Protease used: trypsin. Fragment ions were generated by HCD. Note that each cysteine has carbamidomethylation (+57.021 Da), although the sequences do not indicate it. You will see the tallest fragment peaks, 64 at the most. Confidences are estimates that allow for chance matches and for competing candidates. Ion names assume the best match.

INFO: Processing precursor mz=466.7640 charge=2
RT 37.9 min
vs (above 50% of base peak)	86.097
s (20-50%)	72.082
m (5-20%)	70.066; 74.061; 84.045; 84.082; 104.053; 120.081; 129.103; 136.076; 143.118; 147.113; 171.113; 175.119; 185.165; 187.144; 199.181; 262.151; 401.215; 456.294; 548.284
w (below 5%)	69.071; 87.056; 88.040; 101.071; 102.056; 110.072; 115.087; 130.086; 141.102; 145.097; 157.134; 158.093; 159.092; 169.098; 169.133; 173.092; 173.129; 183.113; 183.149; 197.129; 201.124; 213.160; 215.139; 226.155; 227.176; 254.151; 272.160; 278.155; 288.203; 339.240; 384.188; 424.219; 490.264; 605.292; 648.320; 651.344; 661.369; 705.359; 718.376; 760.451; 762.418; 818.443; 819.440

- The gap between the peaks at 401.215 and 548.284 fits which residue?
  Gap of 147.069 observed, consistent with residue mass 147.068 for phenylalanine (F).

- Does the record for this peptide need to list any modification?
  No, there is none to report.

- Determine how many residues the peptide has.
  Number of residues: 8.

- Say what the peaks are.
  imm. P at 70.066, imm. T at 74.061, imm. E-H2O at 84.045, imm. L/I at 86.097, imm. E at 102.056, imm. F at 120.081, a2 at 143.118, y1-NH3 at 158.093, b2 at 171.113, y1 at 175.119, TL-CO internal at 187.144, TL-H2O internal at 197.129, TL internal at 215.139, b3-H2O at 254.151, b3 at 272.160, y3-NH3 at 384.188, y3 at 401.215, y4 at 548.284, y5 at 661.369, y6 at 762.418, y7 at 819.440

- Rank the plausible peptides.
  LGTLFPER (99%)